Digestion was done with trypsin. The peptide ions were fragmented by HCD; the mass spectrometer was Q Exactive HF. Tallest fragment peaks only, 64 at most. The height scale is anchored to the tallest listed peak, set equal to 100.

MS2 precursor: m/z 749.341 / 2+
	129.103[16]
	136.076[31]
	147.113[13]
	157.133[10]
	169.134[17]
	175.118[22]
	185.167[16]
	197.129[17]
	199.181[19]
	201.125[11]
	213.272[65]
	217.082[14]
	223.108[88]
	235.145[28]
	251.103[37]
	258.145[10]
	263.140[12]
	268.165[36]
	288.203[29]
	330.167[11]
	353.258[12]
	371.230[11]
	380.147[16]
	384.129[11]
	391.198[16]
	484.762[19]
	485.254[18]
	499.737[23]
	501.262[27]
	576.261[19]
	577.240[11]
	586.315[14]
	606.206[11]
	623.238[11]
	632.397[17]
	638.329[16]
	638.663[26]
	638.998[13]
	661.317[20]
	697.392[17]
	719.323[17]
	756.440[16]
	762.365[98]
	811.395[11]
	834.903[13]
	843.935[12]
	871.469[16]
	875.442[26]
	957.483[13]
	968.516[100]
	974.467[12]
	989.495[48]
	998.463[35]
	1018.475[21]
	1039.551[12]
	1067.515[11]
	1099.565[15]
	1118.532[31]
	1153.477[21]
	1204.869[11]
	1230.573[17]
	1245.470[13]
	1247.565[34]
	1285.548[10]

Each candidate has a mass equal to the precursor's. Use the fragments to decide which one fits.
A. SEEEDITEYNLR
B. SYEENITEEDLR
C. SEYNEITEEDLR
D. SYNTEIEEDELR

B
Counting the matched b and y ions gives 3 for A, 11 for B, 9 for C and 5 for D.

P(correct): 99%
Annotated peaks: immonium Y = 136.076, y1 = 175.118, a2 = 223.108, b2 = 251.103, y2 = 288.203, b3 = 380.147, b5-NH3 = 606.206, b5 = 623.238, y5 = 661.317, y6 = 762.365, y7 = 875.442, y8 = 989.495, y9 = 1118.532, y10-NH3 = 1230.573, y10 = 1247.565